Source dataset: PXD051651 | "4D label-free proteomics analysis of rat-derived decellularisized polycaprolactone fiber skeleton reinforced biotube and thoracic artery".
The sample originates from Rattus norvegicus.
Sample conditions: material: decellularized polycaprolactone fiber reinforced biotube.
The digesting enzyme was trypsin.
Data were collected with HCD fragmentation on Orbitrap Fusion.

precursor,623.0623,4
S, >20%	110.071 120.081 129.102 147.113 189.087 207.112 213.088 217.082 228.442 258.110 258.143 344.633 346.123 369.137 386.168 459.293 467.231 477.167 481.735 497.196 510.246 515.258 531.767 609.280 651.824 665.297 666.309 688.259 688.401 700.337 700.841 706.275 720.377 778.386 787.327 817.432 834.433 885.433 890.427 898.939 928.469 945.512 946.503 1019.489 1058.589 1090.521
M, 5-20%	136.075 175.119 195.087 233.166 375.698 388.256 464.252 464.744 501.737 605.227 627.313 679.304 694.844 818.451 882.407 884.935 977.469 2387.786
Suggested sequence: SEEMQTVQQEQILQETQALQK - 99%
PTMs: none
Formula: C103H173N29O40S
Error: +3.4 ppm
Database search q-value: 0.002
Protein match: Plectin (Plec, P30427)
Protein positions: 2613-2633
Taxon: Rattus norvegicus
Precursor neutral mass: 2488.220 Da
Order not shown by the fragments: S1-E2, V7-I12, T16-Q17, L19-Q20
Peak assignments: 129.102 -> y(1)-H2O, 147.113 -> y(1), 189.087 -> a(2), 217.082 -> b(2), 258.143 -> y(2)-NH3, 346.123 -> b(3), 386.168 -> int. QQE, 388.256 -> y(3), 459.293 -> y(4), 464.252 -> y(8)-H2O(2+), 464.744 -> y(8)-NH3(2+), 477.167 -> b(4), 605.227 -> b(5), 688.259 -> b(6)-H2O, 688.401 -> y(6), 706.275 -> b(6), 787.327 -> b(7)-H2O, 817.432 -> y(7), 834.433 -> y(14)-NH3(2+), 928.469 -> y(8)-NH3, 945.512 -> y(8), 1058.589 -> y(9)